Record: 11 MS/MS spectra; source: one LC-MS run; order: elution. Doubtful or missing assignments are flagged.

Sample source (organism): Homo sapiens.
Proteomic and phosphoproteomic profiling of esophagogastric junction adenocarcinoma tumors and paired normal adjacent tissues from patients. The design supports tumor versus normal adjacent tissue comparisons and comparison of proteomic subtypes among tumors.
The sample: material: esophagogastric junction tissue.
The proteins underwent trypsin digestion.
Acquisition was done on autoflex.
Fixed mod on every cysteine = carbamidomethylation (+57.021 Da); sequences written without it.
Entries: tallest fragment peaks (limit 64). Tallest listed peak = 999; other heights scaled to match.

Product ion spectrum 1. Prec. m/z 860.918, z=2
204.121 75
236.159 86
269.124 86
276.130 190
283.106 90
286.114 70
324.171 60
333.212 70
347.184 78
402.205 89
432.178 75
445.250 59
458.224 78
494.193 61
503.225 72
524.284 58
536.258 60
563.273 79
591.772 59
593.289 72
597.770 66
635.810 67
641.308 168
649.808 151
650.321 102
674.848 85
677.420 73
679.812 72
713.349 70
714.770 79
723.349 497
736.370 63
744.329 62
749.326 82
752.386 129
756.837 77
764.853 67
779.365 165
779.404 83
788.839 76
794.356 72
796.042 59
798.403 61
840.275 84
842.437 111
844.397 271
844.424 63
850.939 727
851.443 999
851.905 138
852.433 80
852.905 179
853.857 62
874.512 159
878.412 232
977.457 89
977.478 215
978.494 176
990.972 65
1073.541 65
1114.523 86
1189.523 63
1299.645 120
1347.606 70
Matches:
1. FQFPSHVTDVSEEAK, probable
Calculated monoisotopic mass: 1719.8104 Da; Bonds covered: 6 of 14
Labelled peaks: b2 at 276.130; y4-H2O at 458.224; b4-NH3 at 503.225; y5 at 563.273; y12-NH3 2+ at 641.308; y12 2+ at 649.808; y13 2+ at 723.349; precursor-H2O 2+ at 851.905; y8 at 878.412; y9 at 977.478; y10 at 1114.523

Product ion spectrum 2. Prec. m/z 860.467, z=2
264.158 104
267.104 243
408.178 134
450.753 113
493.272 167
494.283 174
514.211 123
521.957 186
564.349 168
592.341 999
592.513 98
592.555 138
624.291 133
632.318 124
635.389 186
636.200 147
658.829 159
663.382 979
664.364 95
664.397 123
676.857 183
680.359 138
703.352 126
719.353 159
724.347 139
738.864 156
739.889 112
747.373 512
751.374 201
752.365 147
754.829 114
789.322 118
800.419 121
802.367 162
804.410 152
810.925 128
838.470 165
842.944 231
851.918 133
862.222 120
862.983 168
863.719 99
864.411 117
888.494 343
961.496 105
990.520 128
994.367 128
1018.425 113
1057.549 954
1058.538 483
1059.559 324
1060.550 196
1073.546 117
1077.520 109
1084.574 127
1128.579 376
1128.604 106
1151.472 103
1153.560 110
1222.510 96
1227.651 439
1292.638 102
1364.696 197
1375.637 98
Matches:
1. LLEHVAPQLSPSCLR, secure
Calculated monoisotopic mass: 1718.9138 Da; Bonds covered: 8 of 14
Labelled peaks: b4 at 493.272; a5 at 564.349; b5 at 592.341; y5 at 632.318; a6 at 635.389; b6 at 663.382; y6 at 719.353; y13-NH3 2+ at 738.864; y13 2+ at 747.373; b8 at 888.494; y9 at 1057.549; y10 at 1128.579; y11 at 1227.651; y12 at 1364.696

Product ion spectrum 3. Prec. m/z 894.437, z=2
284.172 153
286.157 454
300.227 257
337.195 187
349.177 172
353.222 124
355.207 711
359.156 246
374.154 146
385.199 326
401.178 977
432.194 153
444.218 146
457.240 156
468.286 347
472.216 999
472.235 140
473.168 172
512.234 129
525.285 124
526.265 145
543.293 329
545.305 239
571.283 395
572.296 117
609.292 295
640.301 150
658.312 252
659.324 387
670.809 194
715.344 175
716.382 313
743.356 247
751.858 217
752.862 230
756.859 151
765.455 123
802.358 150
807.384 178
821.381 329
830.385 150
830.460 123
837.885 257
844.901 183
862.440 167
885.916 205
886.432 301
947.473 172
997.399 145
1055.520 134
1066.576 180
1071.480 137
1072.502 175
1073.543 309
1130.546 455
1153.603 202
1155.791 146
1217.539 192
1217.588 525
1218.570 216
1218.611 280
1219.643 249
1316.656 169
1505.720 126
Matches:
1. VWDAVSGDELM[+15.9949]TLAHK, secure
Calculated monoisotopic mass: 1786.8560 Da; Bonds covered: 12 of 15
Labelled peaks: y2 at 284.172; b2 at 286.157; y3-H2O at 337.195; y3 at 355.207; int. VSGD at 359.156; b3 at 401.178; y4 at 468.286; b4 at 472.216; a5 at 543.293; b5 at 571.283; y11 2+ at 609.292; b6-H2O at 640.301; b6 at 658.312; b7 at 715.344; y6 at 716.382; y14-NH3 2+ at 743.356; y14 2+ at 751.858; y7-CH4SO at 765.455; b15 2+ at 821.381; y15 2+ at 844.901; precursor-CH4SO 2+ at 862.440; precursor-NH3 2+ at 885.916; y9-H2O at 1055.520; b10 at 1072.502; y9 at 1073.543; y10 at 1130.546; y11 at 1217.588; y12 at 1316.656

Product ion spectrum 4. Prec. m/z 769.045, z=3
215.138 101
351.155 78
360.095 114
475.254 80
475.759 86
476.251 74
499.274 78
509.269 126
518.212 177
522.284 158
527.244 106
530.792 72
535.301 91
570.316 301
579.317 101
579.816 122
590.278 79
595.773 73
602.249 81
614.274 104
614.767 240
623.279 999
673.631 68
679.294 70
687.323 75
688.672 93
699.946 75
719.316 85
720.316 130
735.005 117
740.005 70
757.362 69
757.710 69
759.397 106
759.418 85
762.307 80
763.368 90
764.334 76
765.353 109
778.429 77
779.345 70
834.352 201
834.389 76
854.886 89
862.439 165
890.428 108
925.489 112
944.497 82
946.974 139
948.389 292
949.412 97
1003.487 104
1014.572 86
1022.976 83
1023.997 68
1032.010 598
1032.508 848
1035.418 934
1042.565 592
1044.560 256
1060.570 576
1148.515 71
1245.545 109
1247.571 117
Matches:
1. EIGNLLHPSVPISNDEDVDNK, secure
Calculated monoisotopic mass: 2304.1234 Da; Bonds covered: 11 of 20
Labelled peaks: a2 at 215.138; y6-H2O 2+ at 351.155; y4 at 475.254; b5-H2O at 509.269; y9 2+ at 518.212; b10-NH3 2+ at 522.284; int. PISND at 527.244; b10 2+ at 530.792; b11-H2O 2+ at 570.316; b11 2+ at 579.317; b11 2+ iso1 at 579.816; y5 at 590.278; y11-H2O 2+ at 614.274; y11-NH3 2+ at 614.767; y11 2+ at 623.279; y6 at 719.316; b7-H2O at 759.418; precursor-NH3 3+ at 763.368; y7 at 834.352; b9-NH3 at 944.497; y8 at 948.389; y18 2+ at 1003.487; b19 2+ at 1022.976; y19 2+ at 1032.010; y19 2+ iso1 at 1032.508; y9 at 1035.418; b10-H2O at 1042.565; b10 at 1060.570; y10 at 1148.515; y11 at 1245.545

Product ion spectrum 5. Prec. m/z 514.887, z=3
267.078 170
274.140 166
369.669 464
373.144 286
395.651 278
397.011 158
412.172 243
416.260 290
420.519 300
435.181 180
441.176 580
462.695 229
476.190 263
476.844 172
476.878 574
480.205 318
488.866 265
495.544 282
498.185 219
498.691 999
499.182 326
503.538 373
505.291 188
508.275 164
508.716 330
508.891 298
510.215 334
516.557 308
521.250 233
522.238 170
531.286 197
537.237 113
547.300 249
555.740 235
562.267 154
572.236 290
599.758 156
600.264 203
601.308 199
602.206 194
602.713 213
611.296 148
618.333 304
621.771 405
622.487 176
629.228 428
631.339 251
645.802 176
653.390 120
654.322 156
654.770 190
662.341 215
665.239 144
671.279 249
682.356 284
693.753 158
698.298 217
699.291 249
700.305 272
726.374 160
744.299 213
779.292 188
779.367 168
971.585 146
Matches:
1. NTEMCNVM[+15.9949]MQLR, uncertain
2. NTEM[+15.9949]CNVMMQLR, outside chance
The peaks do not settle the modification site.
Labelled peaks (first sequence): y3 at 416.260; b4 at 476.190; y11 3+ at 476.878; precursor-H2O 3+ at 508.891; y4 at 547.300; y9 2+ at 599.758; y9 2+ iso1 at 600.264

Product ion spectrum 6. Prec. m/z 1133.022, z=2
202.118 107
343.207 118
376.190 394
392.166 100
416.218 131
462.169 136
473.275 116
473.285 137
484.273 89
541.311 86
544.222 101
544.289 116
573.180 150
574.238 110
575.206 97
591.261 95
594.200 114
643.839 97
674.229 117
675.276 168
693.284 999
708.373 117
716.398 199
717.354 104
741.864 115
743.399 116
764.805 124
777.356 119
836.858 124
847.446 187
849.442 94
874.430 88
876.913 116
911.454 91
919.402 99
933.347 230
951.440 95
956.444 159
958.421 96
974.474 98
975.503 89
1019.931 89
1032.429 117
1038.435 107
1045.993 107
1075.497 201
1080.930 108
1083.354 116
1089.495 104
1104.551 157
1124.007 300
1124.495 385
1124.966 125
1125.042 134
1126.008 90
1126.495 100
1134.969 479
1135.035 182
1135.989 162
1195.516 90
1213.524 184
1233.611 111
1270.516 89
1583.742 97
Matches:
1. LSEDEETEVQEQMNLLNSR with an M+1 precursor, probable
Calculated monoisotopic mass: 2263.0274 Da; Bonds covered: 7 of 18
Labelled peaks: y3 at 376.190; b5 at 574.238; y6 at 716.398; y7 at 847.446; y8 at 975.503; b9 at 1032.429; y9 at 1104.551; precursor-NH3 2+ at 1124.007

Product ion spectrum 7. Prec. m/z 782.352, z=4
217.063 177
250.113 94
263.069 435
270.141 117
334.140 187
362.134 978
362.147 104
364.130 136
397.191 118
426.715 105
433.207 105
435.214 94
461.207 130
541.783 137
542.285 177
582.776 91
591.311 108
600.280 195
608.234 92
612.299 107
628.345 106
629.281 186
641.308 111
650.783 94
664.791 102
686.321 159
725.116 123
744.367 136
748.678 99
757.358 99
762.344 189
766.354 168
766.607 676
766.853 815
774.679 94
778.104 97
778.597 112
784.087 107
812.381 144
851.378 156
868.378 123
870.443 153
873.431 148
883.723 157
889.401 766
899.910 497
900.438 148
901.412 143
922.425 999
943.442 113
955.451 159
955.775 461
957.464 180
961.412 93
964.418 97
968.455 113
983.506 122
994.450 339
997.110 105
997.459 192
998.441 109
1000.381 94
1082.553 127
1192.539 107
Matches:
1. M[+15.9949]DVVGTGQCHNIPCEEGDKLQLFCFR, probable
Calculated monoisotopic mass: 3125.3827 Da; Bonds covered: 8 of 25
Labelled peaks: b2 at 263.069; a3 at 334.140; b3 at 362.134; b4 at 461.207; y14 3+ at 600.280; b7-CH4SO at 612.299; y4 at 629.281; b12 2+ at 664.791; precursor-CH4SO 4+ at 766.354; precursor-NH3 4+ at 778.104; y13 2+ at 851.378; y6 at 870.443; y22 3+ at 889.401; y14 2+ at 899.910; y23 3+ at 922.425; y24 3+ at 955.451; y7 at 983.506

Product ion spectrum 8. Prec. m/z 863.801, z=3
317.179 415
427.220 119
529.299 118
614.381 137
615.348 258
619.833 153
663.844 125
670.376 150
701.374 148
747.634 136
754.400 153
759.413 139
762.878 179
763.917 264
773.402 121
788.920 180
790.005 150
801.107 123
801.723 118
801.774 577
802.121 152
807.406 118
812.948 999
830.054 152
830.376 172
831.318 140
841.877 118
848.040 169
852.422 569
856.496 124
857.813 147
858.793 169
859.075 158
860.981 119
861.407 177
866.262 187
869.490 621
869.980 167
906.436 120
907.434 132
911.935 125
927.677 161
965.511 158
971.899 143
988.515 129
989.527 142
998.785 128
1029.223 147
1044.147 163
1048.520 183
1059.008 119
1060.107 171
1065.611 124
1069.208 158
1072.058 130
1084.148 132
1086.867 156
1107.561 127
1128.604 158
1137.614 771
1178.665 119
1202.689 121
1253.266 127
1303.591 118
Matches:
1. STKPSLSPSKPQSSLVIPTSLFCK, probable
Calculated monoisotopic mass: 2588.3884 Da; Bonds covered: 8 of 23
Labelled peaks: b3 at 317.179; b12 2+ at 619.833; b7 at 701.374; b15-H2O 2+ at 754.400; y14 2+ at 788.920; y22 3+ at 801.107; b16 2+ at 812.948; y7 at 852.422; precursor-H2O 3+ at 857.813; b17-NH3 2+ at 860.981; b17 2+ at 869.490; y8 at 965.511; y18 2+ at 988.515; y21-NH3 2+ at 1128.604

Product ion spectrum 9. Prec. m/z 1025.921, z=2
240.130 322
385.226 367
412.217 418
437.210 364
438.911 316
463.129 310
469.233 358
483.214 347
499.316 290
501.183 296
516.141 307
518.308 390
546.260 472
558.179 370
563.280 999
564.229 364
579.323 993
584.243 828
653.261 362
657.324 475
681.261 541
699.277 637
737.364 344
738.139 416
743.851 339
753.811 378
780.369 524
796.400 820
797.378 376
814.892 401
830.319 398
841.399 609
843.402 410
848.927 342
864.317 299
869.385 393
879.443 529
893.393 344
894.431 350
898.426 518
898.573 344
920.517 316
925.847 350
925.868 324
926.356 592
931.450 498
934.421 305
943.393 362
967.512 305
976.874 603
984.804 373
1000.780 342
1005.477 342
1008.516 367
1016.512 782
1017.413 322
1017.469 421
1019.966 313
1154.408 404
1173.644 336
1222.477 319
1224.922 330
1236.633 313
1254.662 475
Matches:
1. VTHDMDMCYGMMGSLFR, probable
Calculated monoisotopic mass: 2049.8239 Da; Bonds covered: 7 of 16
Labelled peaks: y5 at 579.323; b5 at 584.243; b6-H2O at 681.261; b6 at 699.277; b7 at 830.319; y7 at 841.399; y8 at 898.426; y15 2+ at 925.868; precursor-NH3 2+ at 1017.413

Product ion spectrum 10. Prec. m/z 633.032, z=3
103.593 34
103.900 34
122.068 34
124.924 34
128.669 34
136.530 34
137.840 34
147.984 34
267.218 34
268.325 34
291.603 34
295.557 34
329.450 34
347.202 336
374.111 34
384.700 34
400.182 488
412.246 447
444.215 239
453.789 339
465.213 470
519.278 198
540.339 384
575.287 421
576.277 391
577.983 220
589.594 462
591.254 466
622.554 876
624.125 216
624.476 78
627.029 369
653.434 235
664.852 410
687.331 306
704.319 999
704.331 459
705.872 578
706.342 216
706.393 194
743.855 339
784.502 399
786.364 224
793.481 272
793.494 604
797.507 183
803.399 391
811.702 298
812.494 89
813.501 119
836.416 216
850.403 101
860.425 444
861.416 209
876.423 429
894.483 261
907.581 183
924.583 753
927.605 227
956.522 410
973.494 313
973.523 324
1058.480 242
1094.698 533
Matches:
1. KGGILAIASLIGVEGGNATR, probable
Calculated monoisotopic mass: 1896.0793 Da; Bonds covered: 7 of 19
Labelled peaks: y3 at 347.202; y4-NH3 at 444.215; b10-H2O 2+ at 453.789; y6 at 575.287; precursor-H2O 3+ at 627.029; b7 at 653.434; y7 at 704.331; y15-NH3 2+ at 706.393; y8-NH3 at 786.364; b9-H2O at 793.494; y8 at 803.399; y9 at 860.425; b10 at 924.583; y10 at 973.494; b12 at 1094.698

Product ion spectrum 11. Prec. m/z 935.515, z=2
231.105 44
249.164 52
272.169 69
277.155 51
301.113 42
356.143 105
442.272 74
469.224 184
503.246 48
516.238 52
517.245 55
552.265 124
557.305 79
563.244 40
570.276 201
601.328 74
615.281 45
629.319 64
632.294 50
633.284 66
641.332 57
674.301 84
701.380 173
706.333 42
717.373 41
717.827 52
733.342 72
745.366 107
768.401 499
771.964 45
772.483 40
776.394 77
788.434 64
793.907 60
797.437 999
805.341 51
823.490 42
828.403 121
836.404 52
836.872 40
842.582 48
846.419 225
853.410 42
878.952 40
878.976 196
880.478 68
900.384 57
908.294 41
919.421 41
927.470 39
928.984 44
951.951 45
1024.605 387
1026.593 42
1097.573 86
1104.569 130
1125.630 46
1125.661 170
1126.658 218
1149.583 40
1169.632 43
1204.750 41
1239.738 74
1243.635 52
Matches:
1. IYPEEITPLLPAISGEK, probable
Calculated monoisotopic mass: 1869.0135 Da; Bonds covered: 7 of 16
Labelled peaks: a2 at 249.164; b2 at 277.155; int. PEE at 356.143; int. PEEI at 469.224; b4 at 503.246; int. PEEIT at 570.276; b5 at 632.294; y7 at 701.380; b6 at 745.366; y15-H2O 2+ at 788.434; y15 2+ at 797.437; b7-H2O at 828.403; b7 at 846.419; y16 2+ at 878.976; y10 at 1024.605; y11 at 1125.661; y11 iso1 at 1126.658; b10 at 1169.632